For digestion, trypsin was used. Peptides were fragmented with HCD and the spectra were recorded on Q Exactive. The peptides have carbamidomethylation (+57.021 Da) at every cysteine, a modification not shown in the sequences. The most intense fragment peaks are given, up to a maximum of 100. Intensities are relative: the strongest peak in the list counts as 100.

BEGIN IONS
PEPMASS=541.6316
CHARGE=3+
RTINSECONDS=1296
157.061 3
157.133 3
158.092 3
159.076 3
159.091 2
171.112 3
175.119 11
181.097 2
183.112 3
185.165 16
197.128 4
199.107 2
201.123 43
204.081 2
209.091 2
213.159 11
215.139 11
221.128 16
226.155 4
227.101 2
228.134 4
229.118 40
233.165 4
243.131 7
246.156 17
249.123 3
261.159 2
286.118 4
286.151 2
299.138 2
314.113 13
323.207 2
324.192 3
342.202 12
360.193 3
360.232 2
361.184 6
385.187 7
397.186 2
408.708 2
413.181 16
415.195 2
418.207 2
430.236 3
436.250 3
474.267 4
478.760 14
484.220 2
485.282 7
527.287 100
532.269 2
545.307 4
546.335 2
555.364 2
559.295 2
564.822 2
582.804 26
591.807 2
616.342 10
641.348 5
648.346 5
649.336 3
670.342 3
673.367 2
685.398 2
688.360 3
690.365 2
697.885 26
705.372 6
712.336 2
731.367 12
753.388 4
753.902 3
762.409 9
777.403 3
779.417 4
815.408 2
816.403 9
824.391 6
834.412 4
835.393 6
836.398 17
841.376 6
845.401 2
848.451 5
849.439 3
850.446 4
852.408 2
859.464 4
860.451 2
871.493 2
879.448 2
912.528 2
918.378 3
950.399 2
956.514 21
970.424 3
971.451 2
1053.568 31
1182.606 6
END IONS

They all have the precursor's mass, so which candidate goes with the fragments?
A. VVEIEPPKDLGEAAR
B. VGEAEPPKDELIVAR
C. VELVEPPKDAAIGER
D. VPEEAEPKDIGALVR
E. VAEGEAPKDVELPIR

Best fit: C
Matched fragment ions of the b and y series: 14 for A, 3 for B, 20 for C, 3 for D and 4 for E.

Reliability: very high, 99%
Peak annotations: 175.119 = y1 | 361.184 = y3 | 181.097 = y3 2+ | 474.267 = y4 | 545.307 = y5 | 616.342 = y6 | 731.367 = y7 | 859.464 = y8 | 430.236 = y8 2+ | 956.514 = y9 | 478.760 = y9 2+ | 1053.568 = y10 | 527.287 = y10 2+ | 1182.606 = y11 | 591.807 = y11 2+ | 641.348 = y12 2+ | 697.885 = y13 2+ | 762.409 = y14 2+ | 229.118 = b2 | 342.202 = b3 | 158.092 = y1-NH3 | 286.151 = y2-H2O | 582.804 = y11-H2O 2+ | 324.192 = b3-H2O | 201.123 = a2 | 171.112 = internal-IG | 185.165 = internal-LV-CO | 199.107 = internal-EP-CO | 209.091 = internal-EP-H2O | 213.159 = internal-LV | 226.155 = internal-PK | 227.101 = internal-EP | 323.207 = internal-PPK